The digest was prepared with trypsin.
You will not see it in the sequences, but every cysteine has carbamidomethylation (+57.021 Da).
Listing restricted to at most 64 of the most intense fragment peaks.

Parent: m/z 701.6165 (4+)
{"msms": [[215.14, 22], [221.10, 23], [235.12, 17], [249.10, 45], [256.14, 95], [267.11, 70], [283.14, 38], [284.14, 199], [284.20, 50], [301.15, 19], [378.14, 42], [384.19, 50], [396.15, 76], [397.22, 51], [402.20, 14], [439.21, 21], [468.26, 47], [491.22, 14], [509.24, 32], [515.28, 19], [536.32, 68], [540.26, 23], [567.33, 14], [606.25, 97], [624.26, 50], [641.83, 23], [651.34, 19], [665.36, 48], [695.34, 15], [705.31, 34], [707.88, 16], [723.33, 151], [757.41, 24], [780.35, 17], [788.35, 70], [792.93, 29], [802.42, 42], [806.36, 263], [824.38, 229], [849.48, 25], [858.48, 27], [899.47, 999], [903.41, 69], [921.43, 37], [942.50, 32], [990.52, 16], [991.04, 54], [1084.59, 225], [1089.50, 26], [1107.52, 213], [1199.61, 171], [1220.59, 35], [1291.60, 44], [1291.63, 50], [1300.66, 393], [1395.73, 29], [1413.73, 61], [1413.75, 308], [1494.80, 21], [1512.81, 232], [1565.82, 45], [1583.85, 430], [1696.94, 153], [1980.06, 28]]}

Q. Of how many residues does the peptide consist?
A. Residue count: 24.

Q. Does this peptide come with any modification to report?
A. Nope.

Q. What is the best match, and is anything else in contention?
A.
- EHEIDVTPWLAVLTDGKPHEFTIR (prob. 99%)

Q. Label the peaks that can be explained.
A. 899.47: y7, 1583.85: y14, 1300.66: y11, 1413.75: y12, 806.36: b7-H2O, 1512.81: y13, 824.38: b7, 1084.59: y9, 1107.52: b9, 284.14: internal PW, 1199.61: y10, 1696.94: y15, 723.33: b6, 606.25: b5-H2O, 256.14: internal PW-CO, 396.15: b3, 267.11: b2, 903.41: b8-H2O, 536.32: y4, 1291.63: b11, 624.26: b5, 284.20: internal LAV, 665.36: y5, 468.26: internal PWLA, 1565.82: y14-H2O, 249.10: b2-H2O, 378.14: b3-H2O, 802.42: y6, 921.43: b8, 1220.59: b10, 705.31: b6-H2O, 509.24: b4, 1395.73: y12-H2O, 1980.06: y17, 1089.50: b9-H2O, 641.83: y11-H2O 2+, 215.14: internal LT, 1494.80: y13-H2O, 301.15: internal DGK, 235.12: internal PH, 990.52: y17 2+, 695.34: a6, 567.33: internal PWLAV, 491.22: b4-H2O

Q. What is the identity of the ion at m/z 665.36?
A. The signal at m/z 665.36 is annotated y5: the last 5 residues (EFTIR), charge 1+.

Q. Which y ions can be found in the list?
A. y4, y5, y6, y7, y9, y10, y11, y12, y13, y14, y15 and y17.